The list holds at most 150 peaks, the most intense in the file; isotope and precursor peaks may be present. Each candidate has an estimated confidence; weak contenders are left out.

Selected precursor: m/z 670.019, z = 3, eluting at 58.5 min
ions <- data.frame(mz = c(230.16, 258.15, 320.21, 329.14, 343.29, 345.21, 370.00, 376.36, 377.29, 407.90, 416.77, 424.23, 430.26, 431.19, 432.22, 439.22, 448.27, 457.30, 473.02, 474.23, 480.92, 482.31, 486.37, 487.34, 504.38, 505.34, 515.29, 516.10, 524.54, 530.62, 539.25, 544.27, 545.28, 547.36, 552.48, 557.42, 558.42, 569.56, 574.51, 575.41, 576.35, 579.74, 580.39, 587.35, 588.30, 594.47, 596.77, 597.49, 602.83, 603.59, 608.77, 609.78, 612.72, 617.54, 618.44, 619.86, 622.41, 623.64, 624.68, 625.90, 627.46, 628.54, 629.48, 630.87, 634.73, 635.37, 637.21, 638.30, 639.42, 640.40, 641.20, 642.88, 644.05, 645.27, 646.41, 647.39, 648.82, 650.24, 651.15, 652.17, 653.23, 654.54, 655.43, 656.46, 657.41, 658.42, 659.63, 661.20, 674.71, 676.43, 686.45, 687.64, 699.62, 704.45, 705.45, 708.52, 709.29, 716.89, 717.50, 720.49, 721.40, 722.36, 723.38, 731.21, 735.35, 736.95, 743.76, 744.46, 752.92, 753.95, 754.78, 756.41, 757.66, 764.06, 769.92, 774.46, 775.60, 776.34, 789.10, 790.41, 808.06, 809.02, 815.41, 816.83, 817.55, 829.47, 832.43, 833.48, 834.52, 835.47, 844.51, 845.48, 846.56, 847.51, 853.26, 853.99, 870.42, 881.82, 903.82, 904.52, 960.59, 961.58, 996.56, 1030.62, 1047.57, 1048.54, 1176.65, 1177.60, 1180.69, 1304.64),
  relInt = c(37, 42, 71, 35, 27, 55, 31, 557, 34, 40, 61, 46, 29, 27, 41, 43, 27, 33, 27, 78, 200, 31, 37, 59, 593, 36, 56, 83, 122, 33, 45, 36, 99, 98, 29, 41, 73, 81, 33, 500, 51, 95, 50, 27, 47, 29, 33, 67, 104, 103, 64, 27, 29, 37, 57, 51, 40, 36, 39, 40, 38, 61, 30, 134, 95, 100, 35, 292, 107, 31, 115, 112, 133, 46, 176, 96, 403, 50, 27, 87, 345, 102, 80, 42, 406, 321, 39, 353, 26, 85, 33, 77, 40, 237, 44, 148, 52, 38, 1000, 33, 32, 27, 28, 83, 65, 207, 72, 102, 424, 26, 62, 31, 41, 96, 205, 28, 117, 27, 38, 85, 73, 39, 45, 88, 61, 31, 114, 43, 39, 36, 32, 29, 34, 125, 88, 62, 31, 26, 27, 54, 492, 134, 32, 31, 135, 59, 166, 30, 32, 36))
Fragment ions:
376.36,y1
504.38,y2
575.41,y3
704.45,y4
832.43,y5
961.58,y6
448.27,b2
547.36,b3
676.43,b4
790.41,b5
847.51,b6
960.59,b7
480.92,b7^2
1047.57,b8
524.54,b8^2
1176.65,b9
1304.64,b10
653.23,b10^2
717.50,b11^2
752.92,b12^2
816.83,b13^2
686.45,y4-18
430.26,b2-18
829.47,b6-18
644.05,b10-18^2
708.52,b11-18^2
377.29,y1 13C
505.34,y2 13C
576.35,y3 13C
705.45,y4 13C
833.48,y5 13C
1177.60,b9 13C
Rank 1: (+229.16)-SMVENGLSEQEAQK(+229.16)
Confidence: 99%
Alternative assignments: none
PTMs: a TMT 6/10/11-plex tag on the N-terminus and a TMT 6/10/11-plex tag on K14
Calculated monoisotopic mass: 2007.0349 Da
Matched intensity: 43%
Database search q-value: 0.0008
Observed mass: 2007.035 Da
Peptide ends: one end was not made by the enzyme
Residues the ladder does not order: S1-M2

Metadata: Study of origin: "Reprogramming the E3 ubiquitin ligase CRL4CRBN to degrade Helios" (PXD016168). In terms of species, the sample is from Homo sapiens. Experimental condition: run type: fraction series; strain: Jurkat; material: cells; health: T-cell acute lymphoblastic leukemia cell line; time: 4 hours; tmt channels: vehicle (DMSO) x3, ALV1 1 µM, ALV2 1 µM; fraction: 24. The digesting enzyme was trypsin. The measurements used Orbitrap Fusion Lumos as the mass spectrometer and CID for fragmentation. Expect fragment mass errors of up to 0.5 m/z.